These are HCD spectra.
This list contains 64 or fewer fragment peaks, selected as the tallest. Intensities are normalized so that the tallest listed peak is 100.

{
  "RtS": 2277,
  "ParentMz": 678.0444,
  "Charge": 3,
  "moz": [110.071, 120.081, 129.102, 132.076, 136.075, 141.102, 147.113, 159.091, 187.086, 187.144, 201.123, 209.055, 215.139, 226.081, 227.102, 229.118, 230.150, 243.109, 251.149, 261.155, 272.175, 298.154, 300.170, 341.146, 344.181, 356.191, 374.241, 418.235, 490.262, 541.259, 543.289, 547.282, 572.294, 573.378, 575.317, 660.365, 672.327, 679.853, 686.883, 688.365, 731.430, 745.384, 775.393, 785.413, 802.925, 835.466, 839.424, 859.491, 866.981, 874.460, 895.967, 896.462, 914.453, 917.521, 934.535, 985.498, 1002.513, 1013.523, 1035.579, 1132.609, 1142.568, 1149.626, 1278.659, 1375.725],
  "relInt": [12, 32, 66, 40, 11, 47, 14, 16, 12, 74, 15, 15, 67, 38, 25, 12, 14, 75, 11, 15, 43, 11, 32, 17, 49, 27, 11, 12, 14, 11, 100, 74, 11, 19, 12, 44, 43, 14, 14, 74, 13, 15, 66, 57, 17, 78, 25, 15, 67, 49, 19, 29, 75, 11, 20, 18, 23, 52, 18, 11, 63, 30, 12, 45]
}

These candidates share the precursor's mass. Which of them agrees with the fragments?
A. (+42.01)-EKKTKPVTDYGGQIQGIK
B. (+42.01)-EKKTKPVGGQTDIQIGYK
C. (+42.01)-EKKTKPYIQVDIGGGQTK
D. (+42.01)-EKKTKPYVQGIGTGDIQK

Choice C ((+42.01)-EKKTKPYIQVDIGGGQTK).

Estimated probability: 90%
Peak labels: 243.109 int(GGQ), 688.365 y13²⁺, 547.282 y6, 866.981 y16²⁺, 129.102 y1-H2O, 775.393 y8, 874.460 y9, 1375.725 y13, 660.365 y7, 1002.513 y10, 985.498 y10-NH3, 802.925 y15²⁺, 230.150 y2-H2O, 686.883 b11²⁺, 147.113 y1, 679.853 y13-NH3²⁺, 490.262 y5, 1278.659 y12, 136.075 immonium Y, 917.521 b7
Probable second peptide in the scan: TLEVEIEPGVRD, charge 2, m/z 678.85; its peaks: 215.139 b2, 344.181 b3, 543.289 y5, 572.294 b5, 672.327 y6, 785.413 y7, 914.453 y8, 1013.523 y9, 1142.568 y10